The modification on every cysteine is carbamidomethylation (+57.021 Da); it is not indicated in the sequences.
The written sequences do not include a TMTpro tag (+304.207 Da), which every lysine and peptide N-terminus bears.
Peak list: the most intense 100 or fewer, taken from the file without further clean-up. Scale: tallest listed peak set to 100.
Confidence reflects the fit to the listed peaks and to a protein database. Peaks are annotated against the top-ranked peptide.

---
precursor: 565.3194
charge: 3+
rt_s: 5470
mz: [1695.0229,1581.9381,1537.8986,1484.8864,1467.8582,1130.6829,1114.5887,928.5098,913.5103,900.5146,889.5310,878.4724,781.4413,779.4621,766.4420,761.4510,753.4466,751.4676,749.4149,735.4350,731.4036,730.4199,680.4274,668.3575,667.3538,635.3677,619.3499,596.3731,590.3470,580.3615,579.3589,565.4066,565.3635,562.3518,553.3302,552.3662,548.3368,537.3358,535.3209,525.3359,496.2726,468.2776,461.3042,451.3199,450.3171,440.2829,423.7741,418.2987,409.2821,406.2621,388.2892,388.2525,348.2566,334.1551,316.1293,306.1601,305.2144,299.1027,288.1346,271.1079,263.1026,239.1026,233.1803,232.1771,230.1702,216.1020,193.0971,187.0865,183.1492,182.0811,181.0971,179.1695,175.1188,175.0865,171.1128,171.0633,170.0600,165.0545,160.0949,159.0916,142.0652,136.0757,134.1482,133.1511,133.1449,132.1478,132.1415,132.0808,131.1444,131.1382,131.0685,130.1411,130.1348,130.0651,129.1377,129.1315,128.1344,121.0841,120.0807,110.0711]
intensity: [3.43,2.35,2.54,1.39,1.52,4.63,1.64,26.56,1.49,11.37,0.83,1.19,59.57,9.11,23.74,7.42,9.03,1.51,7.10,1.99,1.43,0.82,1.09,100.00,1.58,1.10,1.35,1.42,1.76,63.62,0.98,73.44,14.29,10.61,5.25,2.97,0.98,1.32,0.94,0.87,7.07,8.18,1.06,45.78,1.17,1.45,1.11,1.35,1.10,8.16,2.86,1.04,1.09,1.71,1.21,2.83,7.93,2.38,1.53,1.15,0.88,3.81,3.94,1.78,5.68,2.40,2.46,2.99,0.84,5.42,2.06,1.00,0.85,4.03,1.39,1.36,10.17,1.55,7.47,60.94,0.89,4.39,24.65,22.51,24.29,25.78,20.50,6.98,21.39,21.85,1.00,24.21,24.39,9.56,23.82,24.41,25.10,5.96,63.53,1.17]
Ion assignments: 451.3199: y1 +K | 580.3615: y2 +E | 766.4420: y3 +W | 913.5103: y4 +F | 406.2621: b1 +T | 553.3302: b2 +F | 668.3575: b3 +D | 781.4413: b4 +L | 928.5098: b5 +F | 1114.5887: b6 +W | 562.3518: y2-H2O | 749.4149: y3-NH3 | 535.3209: b2-H2O | 525.3359: a2 | 753.4466: a4 | 900.5146: a5 | 263.1026: internal FD | 288.1346: internal WE-CO | 306.1601: internal FW-CO | 316.1293: internal WE | 334.1551: internal FW | 120.0807: F immonium | 159.0916: W immonium | 305.2144: intact tag | 128.1344: tag reporter | 129.1315: tag reporter | 129.1377: tag reporter | 130.1348: tag reporter | 130.1411: tag reporter | 131.1382: tag reporter | 131.1444: tag reporter | 132.1415: tag reporter | 132.1478: tag reporter | 133.1449: tag reporter | 133.1511: tag reporter | 134.1482: tag reporter | 121.0841: F immonium M+1 | 160.0949: W immonium M+1
Best hit: TFDLFWEK [99%]
Mods: only the fixed ones
Chemical formula: C70[13C]14H122N12[15N]4O20
Monoisotopic mass: 1692.9372 Da
Mass error: -0.5 ppm
Explained intensity: 77%
Measured neutral mass: 1692.936 Da

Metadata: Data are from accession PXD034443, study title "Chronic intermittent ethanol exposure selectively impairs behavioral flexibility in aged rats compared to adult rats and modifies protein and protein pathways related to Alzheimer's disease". Sample species: Rattus norvegicus. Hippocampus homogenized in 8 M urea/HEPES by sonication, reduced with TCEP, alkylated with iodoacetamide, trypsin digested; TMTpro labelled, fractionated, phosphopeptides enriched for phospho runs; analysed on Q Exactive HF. Sample details: material: hippocampus; time: aged (70 weeks old at start); tmt mix: ethanol gavage and water gavage rats; fraction: 12. Peptides were produced with trypsin as the protease. Data were collected on Q Exactive HF.